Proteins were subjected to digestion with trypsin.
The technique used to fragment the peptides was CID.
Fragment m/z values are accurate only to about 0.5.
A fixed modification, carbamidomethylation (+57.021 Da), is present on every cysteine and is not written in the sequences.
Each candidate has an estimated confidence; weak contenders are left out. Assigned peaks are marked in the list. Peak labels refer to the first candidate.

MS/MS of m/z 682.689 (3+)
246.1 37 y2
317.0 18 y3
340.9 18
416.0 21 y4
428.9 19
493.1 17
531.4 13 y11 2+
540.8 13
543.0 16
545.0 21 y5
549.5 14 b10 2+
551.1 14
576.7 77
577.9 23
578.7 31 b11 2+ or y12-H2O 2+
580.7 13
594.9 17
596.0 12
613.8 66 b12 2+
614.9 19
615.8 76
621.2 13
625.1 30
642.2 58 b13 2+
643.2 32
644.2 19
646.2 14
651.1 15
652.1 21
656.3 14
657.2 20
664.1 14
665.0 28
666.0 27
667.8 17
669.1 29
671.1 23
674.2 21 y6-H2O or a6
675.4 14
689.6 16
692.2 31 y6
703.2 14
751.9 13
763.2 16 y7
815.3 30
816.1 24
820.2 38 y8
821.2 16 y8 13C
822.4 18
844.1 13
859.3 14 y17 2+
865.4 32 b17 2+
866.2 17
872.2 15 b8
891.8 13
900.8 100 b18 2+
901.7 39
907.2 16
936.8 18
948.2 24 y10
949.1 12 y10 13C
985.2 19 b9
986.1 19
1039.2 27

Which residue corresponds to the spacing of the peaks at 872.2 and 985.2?
The gap amounts to 113.0; the matching residue is leucine or isoleucine (L/I) at residue mass 113.1.

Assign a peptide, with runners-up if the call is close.
NTIEDEAVILGAGAFEVAAR
Match confidence: confident, 99%
Alternative assignments: n/a

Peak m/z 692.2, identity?
The peak at m/z 692.2 is the ion y6, which here means the last 6 residues (FEVAAR), charge 1+.

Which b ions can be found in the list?
b8, b9, b10, b12, b13, b17 and b18.

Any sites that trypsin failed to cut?
Missed sites: 0.

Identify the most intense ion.
The signal at m/z 900.8 is annotated b18 2+: the first 18 residues (NTIEDEAVILGAGAFEVA), charge 2+.